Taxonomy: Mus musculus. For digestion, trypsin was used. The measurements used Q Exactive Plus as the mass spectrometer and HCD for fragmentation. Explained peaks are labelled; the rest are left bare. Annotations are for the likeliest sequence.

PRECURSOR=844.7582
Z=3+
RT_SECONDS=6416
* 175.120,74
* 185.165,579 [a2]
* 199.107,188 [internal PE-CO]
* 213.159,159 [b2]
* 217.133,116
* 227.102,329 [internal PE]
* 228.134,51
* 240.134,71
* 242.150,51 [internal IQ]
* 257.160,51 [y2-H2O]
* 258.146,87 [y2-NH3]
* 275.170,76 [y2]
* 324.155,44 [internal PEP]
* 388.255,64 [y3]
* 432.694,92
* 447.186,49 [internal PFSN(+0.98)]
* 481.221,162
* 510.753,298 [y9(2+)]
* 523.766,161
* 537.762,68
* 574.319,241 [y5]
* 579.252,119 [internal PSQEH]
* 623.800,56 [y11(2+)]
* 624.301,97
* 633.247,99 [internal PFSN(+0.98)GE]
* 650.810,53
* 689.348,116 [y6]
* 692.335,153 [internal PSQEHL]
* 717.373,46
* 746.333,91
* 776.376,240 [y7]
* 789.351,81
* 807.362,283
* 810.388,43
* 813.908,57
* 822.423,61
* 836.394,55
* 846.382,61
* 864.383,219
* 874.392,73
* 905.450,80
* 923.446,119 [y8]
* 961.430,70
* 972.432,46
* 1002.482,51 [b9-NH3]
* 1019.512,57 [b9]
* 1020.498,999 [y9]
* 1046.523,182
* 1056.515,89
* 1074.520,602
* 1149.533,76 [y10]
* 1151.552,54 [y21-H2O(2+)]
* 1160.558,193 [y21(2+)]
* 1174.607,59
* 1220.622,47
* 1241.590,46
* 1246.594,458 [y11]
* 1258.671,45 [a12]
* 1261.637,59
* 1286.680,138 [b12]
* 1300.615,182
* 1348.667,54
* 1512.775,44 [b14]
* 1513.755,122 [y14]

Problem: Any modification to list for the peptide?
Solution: Yes (deamidation on N18).

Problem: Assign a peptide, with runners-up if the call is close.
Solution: {"VIPSQEHLDGPLPEPFSN(+0.98)GEIQK": "very strong"}

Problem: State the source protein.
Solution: Na(+)/H(+) exchange regulatory cofactor NHE-RF1 (Nherf1, P70441), residues 239 to 261.

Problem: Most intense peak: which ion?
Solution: The ion observed at m/z 1020.498 is y9. It represents the last 9 residues (PFSNGEIQK), charge 1+.

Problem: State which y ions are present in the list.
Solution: y2, y3, y5, y6, y7, y8, y9, y10, y11, y14 and y21.